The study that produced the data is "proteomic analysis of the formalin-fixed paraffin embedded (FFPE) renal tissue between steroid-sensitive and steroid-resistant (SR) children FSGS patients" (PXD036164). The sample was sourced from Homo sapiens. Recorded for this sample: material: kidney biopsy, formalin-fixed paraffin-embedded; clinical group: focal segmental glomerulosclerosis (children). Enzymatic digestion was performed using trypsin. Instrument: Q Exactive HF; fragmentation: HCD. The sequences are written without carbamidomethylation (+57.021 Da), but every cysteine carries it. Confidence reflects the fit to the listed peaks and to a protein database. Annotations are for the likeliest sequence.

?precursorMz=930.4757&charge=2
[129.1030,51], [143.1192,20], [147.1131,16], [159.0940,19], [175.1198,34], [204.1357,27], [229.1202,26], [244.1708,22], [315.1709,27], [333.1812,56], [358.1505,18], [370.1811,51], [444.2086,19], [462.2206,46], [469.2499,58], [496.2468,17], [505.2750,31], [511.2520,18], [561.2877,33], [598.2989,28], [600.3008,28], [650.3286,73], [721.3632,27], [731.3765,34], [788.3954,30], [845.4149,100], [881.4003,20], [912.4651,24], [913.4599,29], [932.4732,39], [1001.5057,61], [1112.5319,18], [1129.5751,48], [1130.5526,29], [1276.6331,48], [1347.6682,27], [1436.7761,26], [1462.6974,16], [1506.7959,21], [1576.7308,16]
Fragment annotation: 175.12 = y1, 505.28 = y5, 788.40 = y8, 845.41 = y9, 1001.51 = y10, 1276.63 = y12, 1347.67 = y13, 1462.70 = y14, 1576.73 = y15, 731.38 = b7, 1129.58 = b11, 496.25 = b5-NH3, 1112.53 = b11-NH3, 143.12 = a2
Putative peptide: GLLNDAFQK[+27.9949]GGPEGATTR, probable, 90%
Molecular formula: C79H126N24O28
Calculated mass: 1858.9173 Da
Explained intensity: 38%
Bond coverage: 11 of 17
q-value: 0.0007
Protein match: Bifunctional epoxide hydrolase 2 (EPHX2, P34913)
Protein's organism: Homo sapiens
Residues whose order the peaks leave open: G1-L3, P12-E13, G14-T17